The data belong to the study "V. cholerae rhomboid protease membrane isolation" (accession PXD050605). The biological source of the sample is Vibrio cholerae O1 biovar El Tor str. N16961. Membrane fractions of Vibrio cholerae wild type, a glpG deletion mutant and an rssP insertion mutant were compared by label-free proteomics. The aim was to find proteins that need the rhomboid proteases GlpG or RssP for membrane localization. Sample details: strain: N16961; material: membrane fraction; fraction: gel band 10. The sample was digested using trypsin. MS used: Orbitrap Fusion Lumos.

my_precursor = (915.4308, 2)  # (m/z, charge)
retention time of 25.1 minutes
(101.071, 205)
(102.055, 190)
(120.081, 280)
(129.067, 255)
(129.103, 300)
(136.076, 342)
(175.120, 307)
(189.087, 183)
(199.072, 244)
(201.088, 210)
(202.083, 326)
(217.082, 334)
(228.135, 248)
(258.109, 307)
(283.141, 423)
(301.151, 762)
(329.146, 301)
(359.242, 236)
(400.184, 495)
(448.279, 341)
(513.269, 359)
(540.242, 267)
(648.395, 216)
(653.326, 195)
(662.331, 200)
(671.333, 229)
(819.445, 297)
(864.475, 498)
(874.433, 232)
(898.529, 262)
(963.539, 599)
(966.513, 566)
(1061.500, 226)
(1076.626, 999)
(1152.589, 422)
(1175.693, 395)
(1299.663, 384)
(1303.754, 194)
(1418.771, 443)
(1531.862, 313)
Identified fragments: {"101.07": "imm. Q", "102.06": "imm. E", "120.08": "imm. F", "175.12": "y1", "189.09": "a2", "199.07": "b2-H2O", "217.08": "b2", "359.24": "y3", "819.45": "y7", "966.51": "y8", "1152.59": "y9", "1299.66": "y10"}
Peptide call: DTEGQFWFTMIDLAR
Confidence: 99%
PTMs: none; Elemental formula: C83H120N20O25S; Calculated monoisotopic mass: 1828.8454 Da; Precursor mass error: +0.9 ppm; Share of listed intensity explained: 27%; Protein match: Methyl-accepting chemotaxis protein (VC_1248, Q9KSK8); Taxon: Vibrio cholerae; Precursor neutral mass: 1828.847 Da